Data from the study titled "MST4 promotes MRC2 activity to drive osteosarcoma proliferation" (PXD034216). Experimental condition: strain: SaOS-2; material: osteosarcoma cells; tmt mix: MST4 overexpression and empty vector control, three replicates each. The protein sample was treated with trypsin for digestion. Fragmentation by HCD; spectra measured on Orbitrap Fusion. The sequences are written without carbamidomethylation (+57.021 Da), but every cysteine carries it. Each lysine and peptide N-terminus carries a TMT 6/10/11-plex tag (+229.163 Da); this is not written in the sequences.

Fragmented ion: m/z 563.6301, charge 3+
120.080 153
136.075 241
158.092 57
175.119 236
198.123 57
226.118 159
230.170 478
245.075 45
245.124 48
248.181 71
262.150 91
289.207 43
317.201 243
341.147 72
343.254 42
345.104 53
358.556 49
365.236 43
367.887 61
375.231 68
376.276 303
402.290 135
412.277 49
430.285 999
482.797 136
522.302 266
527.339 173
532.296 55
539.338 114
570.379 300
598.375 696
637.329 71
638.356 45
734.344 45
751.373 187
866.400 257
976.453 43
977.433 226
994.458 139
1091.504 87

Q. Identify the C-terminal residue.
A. Arginine, R.

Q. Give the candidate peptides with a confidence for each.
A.
1. SLPAPQDNDFLSR (confidence 99%)

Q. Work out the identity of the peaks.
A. immonium F 120.080, y(1)-NH3 158.092, y(1) 175.119, PQ-CO internal 198.123, PQ internal 226.118, whole tag 230.170, y(2)-NH3 245.124, y(2) 262.150, a(1) 289.207, b(1) 317.201, PQD internal 341.147, DND internal 345.104, y(3) 375.231, a(2) 402.290, b(2)-H2O 412.277, b(2) 430.285, y(4) 522.302, b(3) 527.339, a(4) 570.379, b(4) 598.375, y(5) 637.329, y(6)-NH3 734.344, y(6) 751.373, y(7) 866.400, y(8)-H2O 976.453, y(8)-NH3 977.433, y(8) 994.458, y(9) 1091.504

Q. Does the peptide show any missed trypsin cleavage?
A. No missed sites.

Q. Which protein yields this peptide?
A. Receptor-interacting serine/threonine-protein kinase 2 (RIPK2, O43353), residues 363 to 375.